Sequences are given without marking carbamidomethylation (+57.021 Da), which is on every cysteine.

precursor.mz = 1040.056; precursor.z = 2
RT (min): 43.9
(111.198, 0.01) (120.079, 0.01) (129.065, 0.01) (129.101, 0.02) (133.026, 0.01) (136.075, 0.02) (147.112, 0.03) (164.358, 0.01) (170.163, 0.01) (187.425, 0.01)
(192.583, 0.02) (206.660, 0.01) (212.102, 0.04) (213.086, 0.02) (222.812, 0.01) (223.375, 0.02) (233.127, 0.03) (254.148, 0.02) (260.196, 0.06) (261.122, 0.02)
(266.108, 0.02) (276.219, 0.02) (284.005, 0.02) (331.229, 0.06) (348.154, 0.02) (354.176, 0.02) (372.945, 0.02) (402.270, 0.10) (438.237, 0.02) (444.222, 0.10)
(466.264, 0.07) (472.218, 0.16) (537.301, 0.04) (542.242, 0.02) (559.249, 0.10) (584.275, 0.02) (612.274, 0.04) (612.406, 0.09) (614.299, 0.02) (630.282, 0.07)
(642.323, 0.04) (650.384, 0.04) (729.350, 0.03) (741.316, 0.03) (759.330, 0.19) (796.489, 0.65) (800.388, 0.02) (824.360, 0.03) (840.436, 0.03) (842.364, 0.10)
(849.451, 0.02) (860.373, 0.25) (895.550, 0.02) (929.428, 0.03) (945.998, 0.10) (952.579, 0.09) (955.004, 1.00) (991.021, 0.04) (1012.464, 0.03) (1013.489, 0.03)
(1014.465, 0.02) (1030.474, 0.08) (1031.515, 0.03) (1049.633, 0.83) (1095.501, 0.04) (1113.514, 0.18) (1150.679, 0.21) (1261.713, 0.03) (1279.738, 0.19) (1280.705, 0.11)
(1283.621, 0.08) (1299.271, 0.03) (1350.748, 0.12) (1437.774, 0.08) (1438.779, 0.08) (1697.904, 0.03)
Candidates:
1. VAPGGPYSAETPGVPSPIAALK | 99%
Elemental formula: C95H151N23O29; Theoretical neutral mass: 2078.1048 Da; Intensity explained: 70%
Fragment annotation: y1-H2O 129.101, Imm-Y 136.075, y1 147.112, PGG internal 212.102, PY-CO internal 233.127, PGV internal 254.148, y2 260.196, PY internal 261.122, y3 331.229, PYS internal 348.154, y4 402.270, PSPIA internal 466.264, PGGPY internal 472.218, PSPIAA internal 537.301, PGGPYS internal 559.249, y6 612.406, b7 642.323, b8 729.350, y8 796.489, b9 800.388, y17 2+ 849.451, y9 895.550, b10 929.428, y20-H2O 2+ 945.998, y10 952.579, y20 2+ 955.004, b11-H2O 1012.464, b11 1030.474, y11 1049.633, y12 1150.679, y13-H2O 1261.713, b14 1283.621, y14 1350.748, y15 1437.774, y15 isotope 1438.779, y17 1697.904

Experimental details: Derived from Homo sapiens. Fragmentation = HCD.